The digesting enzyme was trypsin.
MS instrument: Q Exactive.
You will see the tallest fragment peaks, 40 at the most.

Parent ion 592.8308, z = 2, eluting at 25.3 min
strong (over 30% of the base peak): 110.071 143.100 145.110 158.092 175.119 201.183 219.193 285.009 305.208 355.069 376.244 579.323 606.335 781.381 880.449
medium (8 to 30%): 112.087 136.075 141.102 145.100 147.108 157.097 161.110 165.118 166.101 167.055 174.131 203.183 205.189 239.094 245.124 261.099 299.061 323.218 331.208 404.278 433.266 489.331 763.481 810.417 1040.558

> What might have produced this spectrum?
1. [+304.2054]-VSDFGLSR, fairly confident

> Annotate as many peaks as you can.
m/z 112.087: imm. R-NH3
m/z 158.092: y1-NH3
m/z 175.119: y1
m/z 245.124: y2-NH3
m/z 404.278: b1
m/z 579.323: y5
m/z 606.335: b3
m/z 781.381: y7
m/z 810.417: b5

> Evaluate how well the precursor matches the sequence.
Calculated m/z: 592.8325; error: -2.8 ppm.

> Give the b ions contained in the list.
b1, b3 and b5.

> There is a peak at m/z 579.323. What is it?
The peak at m/z 579.323 is y5: the last 5 residues (FGLSR), charge 1+.